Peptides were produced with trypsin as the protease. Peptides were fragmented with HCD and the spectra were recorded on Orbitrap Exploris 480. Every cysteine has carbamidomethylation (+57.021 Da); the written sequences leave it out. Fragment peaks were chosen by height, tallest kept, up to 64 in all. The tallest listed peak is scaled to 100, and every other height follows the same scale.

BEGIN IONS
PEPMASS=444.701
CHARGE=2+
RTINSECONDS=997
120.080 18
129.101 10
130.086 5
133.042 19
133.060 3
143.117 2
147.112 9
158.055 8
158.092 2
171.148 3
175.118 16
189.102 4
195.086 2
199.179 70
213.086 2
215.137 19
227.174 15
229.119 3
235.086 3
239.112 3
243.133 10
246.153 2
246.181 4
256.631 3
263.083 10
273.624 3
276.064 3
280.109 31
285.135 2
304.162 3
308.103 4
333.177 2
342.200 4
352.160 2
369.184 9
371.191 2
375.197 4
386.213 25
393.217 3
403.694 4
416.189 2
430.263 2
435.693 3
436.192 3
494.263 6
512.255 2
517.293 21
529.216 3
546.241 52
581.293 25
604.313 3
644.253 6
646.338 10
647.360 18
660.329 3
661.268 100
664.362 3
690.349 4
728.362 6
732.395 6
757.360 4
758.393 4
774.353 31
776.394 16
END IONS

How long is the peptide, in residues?
The peptide has 7 residues.

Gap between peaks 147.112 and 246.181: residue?
Gap 99.069: valine (V), residue mass 99.068.

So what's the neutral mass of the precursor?
With 1.00728 as the proton mass, (m/z − 1.00728) × 2 = 887.387 Da.

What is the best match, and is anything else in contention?
CFSTM(+15.99)VK [very high, 99%]

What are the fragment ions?
120.080 Imm-F | 129.101 y1-H2O | 130.086 y1-NH3 | 133.042 a1 | 147.112 y1 | 246.181 y2 | 280.109 a2 | 308.103 b2 | 393.217 y3 | 430.263 y4-CH4SO | 435.693 precursor-H2O++ | 436.192 precursor-NH3++ | 494.263 y4 | 517.293 y5-CH4SO | 581.293 y5 | 664.362 y6-CH4SO | 728.362 y6

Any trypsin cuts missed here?
None present.

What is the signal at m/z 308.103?
m/z 308.103 is b2: the first 2 residues (CF), charge 1+.

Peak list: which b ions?
b2.